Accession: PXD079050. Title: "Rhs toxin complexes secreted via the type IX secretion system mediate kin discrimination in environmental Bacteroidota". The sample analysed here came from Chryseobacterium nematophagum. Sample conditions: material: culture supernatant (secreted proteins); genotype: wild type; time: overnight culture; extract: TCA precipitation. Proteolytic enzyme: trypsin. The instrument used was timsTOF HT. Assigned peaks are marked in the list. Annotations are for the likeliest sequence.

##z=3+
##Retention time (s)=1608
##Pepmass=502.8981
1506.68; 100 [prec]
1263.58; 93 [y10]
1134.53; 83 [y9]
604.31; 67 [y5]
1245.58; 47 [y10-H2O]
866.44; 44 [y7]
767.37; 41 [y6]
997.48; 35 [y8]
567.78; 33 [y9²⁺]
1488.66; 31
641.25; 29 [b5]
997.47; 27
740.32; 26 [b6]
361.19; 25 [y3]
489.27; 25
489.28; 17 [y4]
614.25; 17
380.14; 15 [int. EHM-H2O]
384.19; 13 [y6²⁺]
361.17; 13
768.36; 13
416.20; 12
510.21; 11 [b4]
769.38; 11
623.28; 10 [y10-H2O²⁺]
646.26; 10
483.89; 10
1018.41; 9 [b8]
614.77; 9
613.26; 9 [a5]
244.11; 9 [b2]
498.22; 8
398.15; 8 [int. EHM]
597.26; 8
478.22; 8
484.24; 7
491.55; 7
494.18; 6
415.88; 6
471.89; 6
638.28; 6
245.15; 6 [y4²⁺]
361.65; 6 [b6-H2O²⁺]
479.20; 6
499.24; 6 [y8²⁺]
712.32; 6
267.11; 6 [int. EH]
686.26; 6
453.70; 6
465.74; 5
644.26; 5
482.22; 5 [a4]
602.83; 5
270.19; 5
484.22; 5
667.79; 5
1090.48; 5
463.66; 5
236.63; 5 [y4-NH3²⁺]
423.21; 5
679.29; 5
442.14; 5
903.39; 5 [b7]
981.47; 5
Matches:
1. GWEHMVYDKADR | firm
Precursor mass error: +0.2 ppm; Bonds covered: 8 of 11; Measured neutral mass: 1505.672 Da